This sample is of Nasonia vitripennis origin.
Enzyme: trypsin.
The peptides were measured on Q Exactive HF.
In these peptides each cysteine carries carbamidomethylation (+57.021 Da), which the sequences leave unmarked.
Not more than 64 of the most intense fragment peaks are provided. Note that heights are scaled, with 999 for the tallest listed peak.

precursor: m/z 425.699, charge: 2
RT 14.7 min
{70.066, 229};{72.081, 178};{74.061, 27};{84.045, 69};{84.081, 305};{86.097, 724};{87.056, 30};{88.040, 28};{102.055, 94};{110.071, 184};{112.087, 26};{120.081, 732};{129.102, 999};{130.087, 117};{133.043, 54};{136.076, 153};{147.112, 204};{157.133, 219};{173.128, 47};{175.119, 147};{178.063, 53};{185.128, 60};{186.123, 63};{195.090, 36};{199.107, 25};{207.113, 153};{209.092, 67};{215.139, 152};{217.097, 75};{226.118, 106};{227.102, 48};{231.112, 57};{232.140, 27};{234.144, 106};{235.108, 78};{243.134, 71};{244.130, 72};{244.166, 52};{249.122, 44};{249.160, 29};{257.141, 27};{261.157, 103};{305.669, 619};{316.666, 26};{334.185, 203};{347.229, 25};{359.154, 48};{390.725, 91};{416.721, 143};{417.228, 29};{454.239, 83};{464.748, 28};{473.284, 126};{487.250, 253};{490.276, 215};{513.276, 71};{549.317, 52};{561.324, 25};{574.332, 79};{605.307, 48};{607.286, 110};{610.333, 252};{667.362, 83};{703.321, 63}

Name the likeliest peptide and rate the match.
{"FSEPENK": "very strong"}

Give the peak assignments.
mz,ion
70.066,imm P
84.045,imm E-H2O
84.081,imm K-NH3
87.056,imm N
102.055,imm E
120.081,imm F
129.102,y1-H2O
130.087,y1-NH3
147.112,y1
207.113,a2
217.097,b2-H2O
235.108,b2
244.130,y4(2+)
261.157,y2
487.250,y4
703.321,y6